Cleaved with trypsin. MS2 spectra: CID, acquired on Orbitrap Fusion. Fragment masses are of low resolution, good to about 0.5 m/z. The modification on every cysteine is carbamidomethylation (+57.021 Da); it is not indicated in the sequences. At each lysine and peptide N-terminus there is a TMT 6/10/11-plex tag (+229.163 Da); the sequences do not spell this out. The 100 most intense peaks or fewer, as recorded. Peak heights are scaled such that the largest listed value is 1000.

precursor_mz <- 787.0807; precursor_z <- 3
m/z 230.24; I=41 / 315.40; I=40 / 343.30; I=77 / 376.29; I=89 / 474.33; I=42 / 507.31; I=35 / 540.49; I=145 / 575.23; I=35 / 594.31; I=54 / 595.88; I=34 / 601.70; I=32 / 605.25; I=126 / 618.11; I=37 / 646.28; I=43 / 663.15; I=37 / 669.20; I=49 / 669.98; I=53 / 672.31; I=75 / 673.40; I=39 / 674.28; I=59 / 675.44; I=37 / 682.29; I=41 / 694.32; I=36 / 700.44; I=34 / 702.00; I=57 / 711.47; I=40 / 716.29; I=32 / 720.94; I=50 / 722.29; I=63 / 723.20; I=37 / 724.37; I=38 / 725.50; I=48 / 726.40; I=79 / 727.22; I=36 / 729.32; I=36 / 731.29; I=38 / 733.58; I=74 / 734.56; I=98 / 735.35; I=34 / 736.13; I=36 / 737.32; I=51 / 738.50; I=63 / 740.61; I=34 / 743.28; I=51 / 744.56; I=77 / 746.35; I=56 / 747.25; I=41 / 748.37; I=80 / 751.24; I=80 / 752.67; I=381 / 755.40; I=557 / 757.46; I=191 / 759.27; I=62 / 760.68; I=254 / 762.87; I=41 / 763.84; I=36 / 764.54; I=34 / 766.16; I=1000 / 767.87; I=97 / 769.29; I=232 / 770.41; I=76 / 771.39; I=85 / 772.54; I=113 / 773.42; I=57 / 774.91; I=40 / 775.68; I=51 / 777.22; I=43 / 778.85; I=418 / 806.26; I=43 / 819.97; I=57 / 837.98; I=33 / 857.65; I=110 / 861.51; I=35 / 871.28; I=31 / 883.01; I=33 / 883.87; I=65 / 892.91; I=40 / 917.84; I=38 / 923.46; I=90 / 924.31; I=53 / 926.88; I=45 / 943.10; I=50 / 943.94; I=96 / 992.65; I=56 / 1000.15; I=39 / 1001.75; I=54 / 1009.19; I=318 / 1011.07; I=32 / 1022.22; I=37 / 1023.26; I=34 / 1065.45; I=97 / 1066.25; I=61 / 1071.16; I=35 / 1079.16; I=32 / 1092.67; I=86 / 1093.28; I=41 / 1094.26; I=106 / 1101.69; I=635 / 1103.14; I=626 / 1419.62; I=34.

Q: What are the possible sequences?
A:
* IMTACSEEEKQSMK - 99%

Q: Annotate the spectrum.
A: 376.29 is y(1) | 507.31 is y(2) | 594.31 is y(3) | 722.29 is y(4) | 540.49 is y(5) 2+ | 605.25 is y(6) 2+ | 857.65 is y(10) 2+ | 892.91 is y(11) 2+ | 943.94 is y(12) 2+ | 1009.19 is y(13) 2+ | 343.30 is b(1) | 474.33 is b(2) | 575.23 is b(3) | 646.28 is b(4) | 723.20 is y(4) M+1